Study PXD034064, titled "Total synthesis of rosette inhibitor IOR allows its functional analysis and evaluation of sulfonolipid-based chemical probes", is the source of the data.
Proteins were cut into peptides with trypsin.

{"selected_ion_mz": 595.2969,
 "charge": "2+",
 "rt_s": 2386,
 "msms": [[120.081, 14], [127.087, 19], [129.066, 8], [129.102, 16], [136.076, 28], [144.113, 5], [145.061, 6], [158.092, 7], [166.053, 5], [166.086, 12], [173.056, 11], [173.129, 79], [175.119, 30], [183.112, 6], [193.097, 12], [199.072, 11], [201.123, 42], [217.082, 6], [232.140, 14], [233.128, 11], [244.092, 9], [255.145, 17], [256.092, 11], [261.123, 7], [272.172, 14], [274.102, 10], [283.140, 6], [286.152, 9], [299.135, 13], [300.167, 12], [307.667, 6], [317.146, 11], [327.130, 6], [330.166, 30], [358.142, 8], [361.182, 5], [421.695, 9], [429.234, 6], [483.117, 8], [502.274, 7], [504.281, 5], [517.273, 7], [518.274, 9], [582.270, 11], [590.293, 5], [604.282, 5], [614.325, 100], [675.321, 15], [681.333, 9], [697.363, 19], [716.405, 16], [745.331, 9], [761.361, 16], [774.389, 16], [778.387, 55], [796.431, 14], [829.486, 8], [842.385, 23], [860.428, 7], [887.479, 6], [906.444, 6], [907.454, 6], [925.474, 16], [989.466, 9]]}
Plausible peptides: {"SIEVM(+15.99)PGVEGR": "high"}
PTMs: oxidation on M5 | Formula: C49H84N14O18S | Calculated mass: 1188.5809 Da | Precursor error: -1.4 ppm | Matched intensity: 44% | Backbone bonds with an ion: 8 of 10 | Taxon: Salpingoeca rosetta | Observed mass: 1188.579 Da | Order taken from the database: S1-I2, G7-V8
Peak assignments:
y1-NH3	158.092
a2	173.129
y1	175.119
b2-H2O	183.112
b2	201.123
y2	232.140
y6^2+	307.667
b3	330.166
y3	361.182
b4	429.234
y5	517.273
y6	614.325
y7-CH4SO	697.363
y7	761.361
y8-CH4SO	796.431
y8	860.428
y9-CH4SO	925.474
y9	989.466